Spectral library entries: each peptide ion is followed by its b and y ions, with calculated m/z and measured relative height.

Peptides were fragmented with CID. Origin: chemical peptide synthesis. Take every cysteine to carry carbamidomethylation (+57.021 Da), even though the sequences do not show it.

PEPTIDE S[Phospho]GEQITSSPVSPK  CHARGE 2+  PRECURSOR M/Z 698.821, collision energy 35
225.027 1 b2
244.166 13 y2
331.198 22 y3
354.070 9 b3
430.266 2 y4
458.261 1 y9 2+
482.128 22 b4
522.290 18 y10 2+
527.319 39 y5
586.812 4 y11 2+
595.212 53 b5
614.351 31 y6
615.322 10 y12 2+
783.292 5 b7
802.430 100 y8
870.324 8 b8
915.515 26 y9
1043.573 18 y10
1066.445 11 b10
1153.477 8 b11

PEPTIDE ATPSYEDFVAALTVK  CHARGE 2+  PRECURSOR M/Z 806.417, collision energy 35
347.229 2 y3
460.313 2 y4
531.350 2 y5
602.387 2 y6
701.456 1 y7
720.374 100 y13 2+
848.524 1 y8
963.551 2 y9
1010.447 1 b9
1081.484 1 b10
1092.594 4 y10
1152.521 2 b11
1255.657 1 y11
1265.605 2 b12
1439.742 2 y13

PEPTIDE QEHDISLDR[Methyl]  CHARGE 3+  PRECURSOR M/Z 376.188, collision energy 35
189.135 21 y1
209.126 9 y3 2+
252.642 14 y4 2+
255.601 9 b4 2+
258.108 1 b2
304.162 49 y2
309.184 7 y5 2+
312.143 42 b5 2+
355.659 16 b6 2+
366.698 13 y6 2+
395.167 2 b3
412.201 1 b7 2+
417.246 62 y3
435.227 5 y7 2+
469.714 13 b8 2+
499.749 4 y8 2+
504.278 100 y4
510.194 22 b4
617.362 6 y5
623.278 5 b5
710.310 3 b6